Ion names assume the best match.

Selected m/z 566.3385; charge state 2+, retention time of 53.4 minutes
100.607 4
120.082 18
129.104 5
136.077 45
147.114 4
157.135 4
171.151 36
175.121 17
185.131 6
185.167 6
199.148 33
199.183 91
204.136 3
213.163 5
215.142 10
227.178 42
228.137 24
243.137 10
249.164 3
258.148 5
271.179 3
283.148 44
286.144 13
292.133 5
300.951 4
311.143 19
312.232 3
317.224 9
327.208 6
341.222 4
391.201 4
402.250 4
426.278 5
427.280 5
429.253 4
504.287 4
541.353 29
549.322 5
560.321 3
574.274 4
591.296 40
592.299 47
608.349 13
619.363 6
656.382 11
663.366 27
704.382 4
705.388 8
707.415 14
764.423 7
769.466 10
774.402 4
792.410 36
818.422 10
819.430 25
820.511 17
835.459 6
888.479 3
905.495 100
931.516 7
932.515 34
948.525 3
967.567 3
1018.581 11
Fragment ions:
mz,ion
175.121,y1 +R
402.250,y3 +NL
549.322,y4 +F
663.366,y5 +N
792.410,y6 +E
905.495,y7 +L
1018.581,y8 +I
227.178,b2 +II
271.179,y2-NH3
774.402,y6-H2O
199.183,a2
120.082,imm F
Potential peptides:
#1 IILENFNLR, firm
Mods: none | Chemical formula: C52H86N14O14 | Theoretical neutral mass: 1130.6448 Da | Mass error: +15.6 ppm | Share of listed intensity explained: 36% | Backbone bonds with an ion: 7 of 8 | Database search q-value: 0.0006 | Precursor neutral mass: 1130.662 Da | Order not fixed by the main ion series: N7-L8
Likely interfering peptide: YFIVYQLGK, charge 2, m/z 565.82; its peaks: y1 147.114, y2 204.136, b2 311.143, y3 317.224, y5 608.349, y6 707.415, y8 967.567

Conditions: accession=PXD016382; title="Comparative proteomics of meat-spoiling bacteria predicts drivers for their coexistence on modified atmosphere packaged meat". Digest: trypsin. Setup: Q Exactive HF-X, HCD.